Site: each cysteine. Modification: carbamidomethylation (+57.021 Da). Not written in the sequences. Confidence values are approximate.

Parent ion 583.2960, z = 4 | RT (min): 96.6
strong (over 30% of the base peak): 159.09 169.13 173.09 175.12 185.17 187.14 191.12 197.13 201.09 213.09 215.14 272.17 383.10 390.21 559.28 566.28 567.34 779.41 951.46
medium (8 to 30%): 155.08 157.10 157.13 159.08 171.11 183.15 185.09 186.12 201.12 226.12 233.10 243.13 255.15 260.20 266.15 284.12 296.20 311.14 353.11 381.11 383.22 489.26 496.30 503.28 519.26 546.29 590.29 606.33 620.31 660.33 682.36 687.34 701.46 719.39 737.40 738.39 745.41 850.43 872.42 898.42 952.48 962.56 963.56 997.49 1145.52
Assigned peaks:
  175.12 y1
  383.22 y3
  496.30 y4
  567.34 y5
  682.36 y6
  779.41 y7
  390.21 y7++
  284.12 internal PDA
  296.20 internal PVV
Ranking:
#1 GDSPVVLGMPHGGTFVPDAIHAR (0.90)
Modified residues: none
Formula: C103H160N30O30S
Explained intensity: 23%
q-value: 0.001
Protein: N-formylglutamate amidohydrolase (hutG, Q5LRD7)
Position in protein: 9-31

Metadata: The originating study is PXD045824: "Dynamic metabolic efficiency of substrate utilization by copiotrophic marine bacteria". The study's record names Alteromonas macleodii and Ruegeria pomeroyi DSS-3. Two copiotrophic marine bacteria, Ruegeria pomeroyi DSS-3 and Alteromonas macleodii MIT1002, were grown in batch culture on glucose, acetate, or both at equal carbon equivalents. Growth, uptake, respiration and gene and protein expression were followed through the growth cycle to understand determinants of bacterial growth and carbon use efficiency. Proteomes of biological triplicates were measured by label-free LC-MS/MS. Conditions of this sample: strain: DSS-3; material: cells; medium: acetate. The protease used was trypsin. Measurements were performed with Orbitrap Fusion as the instrument.